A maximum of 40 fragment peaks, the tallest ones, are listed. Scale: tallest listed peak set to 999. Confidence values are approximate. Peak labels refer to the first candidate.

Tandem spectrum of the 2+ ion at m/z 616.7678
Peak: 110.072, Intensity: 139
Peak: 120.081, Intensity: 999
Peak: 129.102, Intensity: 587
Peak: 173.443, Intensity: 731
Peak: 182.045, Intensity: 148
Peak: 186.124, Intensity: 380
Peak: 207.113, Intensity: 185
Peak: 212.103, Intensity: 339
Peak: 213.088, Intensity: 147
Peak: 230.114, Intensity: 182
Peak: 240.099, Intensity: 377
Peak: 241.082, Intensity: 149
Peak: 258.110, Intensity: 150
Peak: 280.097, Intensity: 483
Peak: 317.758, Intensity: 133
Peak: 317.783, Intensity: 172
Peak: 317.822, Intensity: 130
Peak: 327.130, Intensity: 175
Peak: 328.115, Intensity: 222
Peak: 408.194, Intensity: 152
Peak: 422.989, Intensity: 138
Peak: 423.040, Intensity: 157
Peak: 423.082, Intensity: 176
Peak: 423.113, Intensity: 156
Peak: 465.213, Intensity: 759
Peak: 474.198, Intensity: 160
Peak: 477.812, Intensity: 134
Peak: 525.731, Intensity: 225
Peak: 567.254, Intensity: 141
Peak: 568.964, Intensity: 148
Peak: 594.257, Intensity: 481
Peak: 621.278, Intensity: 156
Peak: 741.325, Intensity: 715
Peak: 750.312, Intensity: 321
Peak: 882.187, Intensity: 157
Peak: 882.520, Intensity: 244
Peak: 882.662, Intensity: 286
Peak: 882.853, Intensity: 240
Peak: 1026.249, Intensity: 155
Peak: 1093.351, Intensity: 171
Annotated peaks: y2 at 280.097 | y3 at 408.194 | y4 at 465.213 | y5 at 594.257 | y6 at 741.325 | b2 at 258.110 | b2-H2O at 240.099 | b2-NH3 at 241.082 | b3-H2O at 327.130 | b3-NH3 at 328.115 | b4-H2O at 474.198 | b6-H2O at 750.312 | b9-NH3++ at 525.731 | a2 at 230.114 | internal GK at 186.124 | imm. F at 120.081
Ranked matches:
  QESFFEGKNM[Oxidation] - 0.99
Error: +2.5 ppm
Share of listed intensity explained: 53%
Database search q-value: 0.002
Protein: Solute carrier family 12 member 7 (SLC12A7, Q9Y666)
Order not fixed by the main ion series: Q1-E2, S3-F4, N9-M10

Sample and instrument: Taxon: Homo sapiens. Enzyme: none (no digestion step). Which instrument? Orbitrap Fusion.